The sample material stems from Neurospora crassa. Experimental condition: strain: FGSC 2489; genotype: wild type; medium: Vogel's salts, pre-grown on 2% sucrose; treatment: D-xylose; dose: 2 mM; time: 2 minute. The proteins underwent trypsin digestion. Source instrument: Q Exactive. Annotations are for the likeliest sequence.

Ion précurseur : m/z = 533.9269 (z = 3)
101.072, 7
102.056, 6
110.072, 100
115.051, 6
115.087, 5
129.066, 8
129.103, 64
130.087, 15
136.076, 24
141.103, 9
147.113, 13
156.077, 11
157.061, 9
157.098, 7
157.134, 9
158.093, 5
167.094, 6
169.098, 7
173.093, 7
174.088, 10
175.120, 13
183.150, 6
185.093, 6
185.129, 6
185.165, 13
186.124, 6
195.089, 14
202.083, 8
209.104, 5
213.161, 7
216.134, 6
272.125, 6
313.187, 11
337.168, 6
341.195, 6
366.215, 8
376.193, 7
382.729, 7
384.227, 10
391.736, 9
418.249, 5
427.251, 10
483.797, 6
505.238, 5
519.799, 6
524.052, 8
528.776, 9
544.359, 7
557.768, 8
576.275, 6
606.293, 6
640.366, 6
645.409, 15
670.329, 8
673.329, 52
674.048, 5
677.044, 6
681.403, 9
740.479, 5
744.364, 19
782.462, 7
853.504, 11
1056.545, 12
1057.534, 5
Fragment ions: 175.120 is y1, 376.193 is y4, 505.238 is y5, 576.275 is y6, 673.329 is y7, 337.168 is y7(2+), 744.364 is y8, 1056.545 is y11, 528.776 is y11(2+), 202.083 is b2, 158.093 is y1-NH3, 174.088 is a2, 272.125 is int. DGV, 313.187 is int. PSK, 384.227 is int. APSK
Shortlist:
1) NSDGVAPSKAPAQ[+0.9840]GSGR (prob. 98%)
Mods: deamidation on Q13; Elemental formula: C64H106N22O26; Calculated mass: 1598.7649 Da; Bonds covered: 8 of 16; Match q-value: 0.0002; Protein match: Hyaluronan/mRNA-binding protein domain-containing protein (NCU00225, Q7RZY6); Protein positions: 40-56